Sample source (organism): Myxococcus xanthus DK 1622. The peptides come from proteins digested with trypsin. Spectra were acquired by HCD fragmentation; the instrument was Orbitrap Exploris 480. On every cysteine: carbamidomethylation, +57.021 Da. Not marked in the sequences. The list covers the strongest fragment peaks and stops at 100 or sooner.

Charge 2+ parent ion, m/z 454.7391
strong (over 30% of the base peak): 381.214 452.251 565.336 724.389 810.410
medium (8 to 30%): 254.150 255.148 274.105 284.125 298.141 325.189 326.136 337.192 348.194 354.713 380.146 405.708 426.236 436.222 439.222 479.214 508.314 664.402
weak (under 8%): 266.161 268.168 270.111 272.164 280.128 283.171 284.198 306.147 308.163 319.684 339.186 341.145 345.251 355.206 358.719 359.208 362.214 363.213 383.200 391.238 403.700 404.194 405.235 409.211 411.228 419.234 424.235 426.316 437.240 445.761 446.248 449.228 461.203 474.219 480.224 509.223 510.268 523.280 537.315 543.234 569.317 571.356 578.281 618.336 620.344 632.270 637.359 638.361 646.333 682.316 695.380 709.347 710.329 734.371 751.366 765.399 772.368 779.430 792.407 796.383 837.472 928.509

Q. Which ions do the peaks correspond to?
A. 381.21 -> y3 +YAK, 452.25 -> y4 +A, 565.34 -> y5 +L, 283.17 -> y5²⁺, 664.40 -> y6 +V, 779.43 -> y7 +D, 326.14 -> b3-H2O, 439.22 -> b4-H2O, 284.20 -> internal VLA, 306.15 -> internal AYA, 348.19 -> internal LAY

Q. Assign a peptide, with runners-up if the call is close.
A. EDVLAYAK
Confidence: 98%
Could also be: -
Likely co-fragmented peptide: ALSEYVVK (2+, m/z 454.76): 345.25 -> y3, 508.31 -> y4, 637.36 -> y5, 724.39 -> y6, 837.47 -> y7